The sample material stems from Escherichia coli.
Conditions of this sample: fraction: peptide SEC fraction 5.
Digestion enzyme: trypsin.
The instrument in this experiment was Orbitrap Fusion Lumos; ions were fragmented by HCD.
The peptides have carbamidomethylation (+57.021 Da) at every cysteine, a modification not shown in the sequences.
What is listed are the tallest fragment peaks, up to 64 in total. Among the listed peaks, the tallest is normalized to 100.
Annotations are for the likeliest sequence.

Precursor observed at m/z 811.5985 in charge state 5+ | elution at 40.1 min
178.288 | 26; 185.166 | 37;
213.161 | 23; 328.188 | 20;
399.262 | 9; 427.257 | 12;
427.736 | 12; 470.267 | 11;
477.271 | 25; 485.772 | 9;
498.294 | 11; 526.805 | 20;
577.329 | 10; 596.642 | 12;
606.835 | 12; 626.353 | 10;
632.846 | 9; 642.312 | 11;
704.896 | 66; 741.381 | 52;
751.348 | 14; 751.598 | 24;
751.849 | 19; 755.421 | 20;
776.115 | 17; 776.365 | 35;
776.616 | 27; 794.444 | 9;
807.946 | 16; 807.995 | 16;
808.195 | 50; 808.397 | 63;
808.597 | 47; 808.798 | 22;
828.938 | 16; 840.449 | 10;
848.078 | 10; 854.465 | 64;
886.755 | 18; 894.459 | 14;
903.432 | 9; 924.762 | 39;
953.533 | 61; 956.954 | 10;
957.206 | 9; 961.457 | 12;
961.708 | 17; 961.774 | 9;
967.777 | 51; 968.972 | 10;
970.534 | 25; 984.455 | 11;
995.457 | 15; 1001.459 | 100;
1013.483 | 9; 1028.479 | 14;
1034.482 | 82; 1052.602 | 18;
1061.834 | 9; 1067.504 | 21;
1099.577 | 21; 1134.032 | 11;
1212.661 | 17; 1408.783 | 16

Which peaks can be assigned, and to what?
mz,ion
970.534,y9
485.772,y9 2+
1099.577,y10
1212.661,y11
606.835,y11 2+
1408.783,y13
704.896,y13 2+
470.267,y13 3+
755.421,y14 2+
828.938,y15 2+
894.459,y16 2+
596.642,y16 3+
848.078,y23 3+
924.762,y25 3+
967.777,y26 3+
1001.459,y27 3+
1034.482,y28 3+
1067.504,y29 3+
213.161,b2
328.188,b3
427.257,b4
498.294,b5
626.353,b6
741.381,b7
854.465,b8
953.533,b9
1052.602,b10
984.455,b18 2+
1134.032,b21 2+
185.166,a2
399.262,a4
807.995,precursor-H2O 5+
808.195,precursor-NH3 5+
808.397,precursor-NH3 5+ iso1
808.597,precursor-NH3 5+ iso2
808.798,precursor-NH3 5+ iso3

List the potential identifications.
LVDVAQDLVVTEDDCGTHEGIMM(ox)TPVIEGGDVKEPLR
Chance of being right: 0.95
Also possible: LVDVAQDLVVTEDDCGTHEGIM(ox)MTPVIEGGDVKEPLR (0.05)
Positional isomers that this scan does not fully resolve.

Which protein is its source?
DNA-directed RNA polymerase subunit beta' (rpoC, P0A8T8), residues 800 to 836.

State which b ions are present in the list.
b2, b3, b4, b5, b6, b7, b8, b9, b10, b18 and b21.